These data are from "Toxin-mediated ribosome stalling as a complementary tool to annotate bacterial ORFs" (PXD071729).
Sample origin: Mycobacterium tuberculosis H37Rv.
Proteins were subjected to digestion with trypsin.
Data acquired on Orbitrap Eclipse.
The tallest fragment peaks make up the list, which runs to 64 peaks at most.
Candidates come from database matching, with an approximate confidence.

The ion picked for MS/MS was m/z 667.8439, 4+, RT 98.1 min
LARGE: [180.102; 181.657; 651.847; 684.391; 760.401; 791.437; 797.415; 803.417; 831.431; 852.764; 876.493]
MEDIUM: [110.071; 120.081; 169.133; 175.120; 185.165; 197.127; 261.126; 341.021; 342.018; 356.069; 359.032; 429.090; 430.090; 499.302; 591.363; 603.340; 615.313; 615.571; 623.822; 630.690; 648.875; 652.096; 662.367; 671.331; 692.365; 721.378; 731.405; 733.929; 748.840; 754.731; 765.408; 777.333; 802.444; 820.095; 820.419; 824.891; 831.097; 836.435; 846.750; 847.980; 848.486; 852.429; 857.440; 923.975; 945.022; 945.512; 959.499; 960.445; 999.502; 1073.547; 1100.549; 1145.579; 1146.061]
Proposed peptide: LM[+15.9949]ETW[+31.9898]AHGLDVADALGVIRPATQR (confidence 0.85); none of these (confidence 0.15)
PTMs: oxidation on M2 and dioxidation on W5; Elemental formula: C115H186N34O37S; Calculated monoisotopic mass: 2667.3439 Da; Mass error: +1.0 ppm; Intensity explained: 44%; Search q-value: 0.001; From protein: Uncharacterized protein Rv0036c (Rv0036c, P9WM91); Location: 136-159
What each peak is: 175.120 y1, 499.302 y9++, 591.363 y11++, 648.875 y12++, 684.391 y13++, 733.929 y14++, 791.437 y15++, 847.980 y16++, 876.493 y17++, 945.022 y18++, 760.401 y21+++, 803.417 y22+++, 852.429 y23+++, 261.126 b2, 197.127 b2-CH4SO, 651.847 precursor-CH4SO++++, 110.071 Imm-H, 652.096 precursor-CH4SO++++ isotope, 848.486 y16++ isotope, 852.764 y23+++ isotope